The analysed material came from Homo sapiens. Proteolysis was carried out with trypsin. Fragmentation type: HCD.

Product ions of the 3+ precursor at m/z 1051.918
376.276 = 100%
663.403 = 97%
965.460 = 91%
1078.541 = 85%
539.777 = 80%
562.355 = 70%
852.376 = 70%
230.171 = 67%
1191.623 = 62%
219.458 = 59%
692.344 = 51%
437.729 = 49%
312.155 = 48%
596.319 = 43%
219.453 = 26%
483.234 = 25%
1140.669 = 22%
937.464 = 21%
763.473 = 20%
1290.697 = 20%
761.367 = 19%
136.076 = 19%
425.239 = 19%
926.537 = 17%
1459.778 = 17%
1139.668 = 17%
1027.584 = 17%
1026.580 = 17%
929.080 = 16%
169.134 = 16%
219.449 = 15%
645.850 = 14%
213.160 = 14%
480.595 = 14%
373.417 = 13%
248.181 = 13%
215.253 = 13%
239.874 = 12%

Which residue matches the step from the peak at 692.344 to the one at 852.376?
The spacing of 160.032 matches cysteine (C) with carbamidomethylation, whose residue mass is 160.031.

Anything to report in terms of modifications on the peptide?
Yes, it is modified: a TMT 6/10/11-plex tag on the N-terminus, carbamidomethylation on C5 and a TMT 6/10/11-plex tag on K23.

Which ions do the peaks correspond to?
m/z 376.276: y1
m/z 562.355: y2
m/z 663.403: y3
m/z 1026.580: y6
m/z 1139.668: y7
m/z 692.344: b4
m/z 852.376: b5
m/z 965.460: b6
m/z 1078.541: b7
m/z 1191.623: b8
m/z 1290.697: b9
m/z 937.464: a6
m/z 213.160: internal-IV
m/z 312.155: internal-PVD
m/z 425.239: internal-PVDI
m/z 136.076: Y immonium
m/z 230.171: intact tag
m/z 1027.584: y6 iso1
m/z 1140.669: y7 iso1

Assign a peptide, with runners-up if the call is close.
1. (+229.16)-YSPDC(+57.02)IIIVVSNPVDILTYVTWK(+229.16) | 0.99

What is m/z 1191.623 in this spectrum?
It is b8 at m/z 1191.623: the first 8 residues (YSPDCIII), charge 1+.

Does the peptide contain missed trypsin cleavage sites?
Zero.

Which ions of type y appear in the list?
y1, y2, y3, y6 and y7.

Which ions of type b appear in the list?
b4, b5, b6, b7, b8 and b9.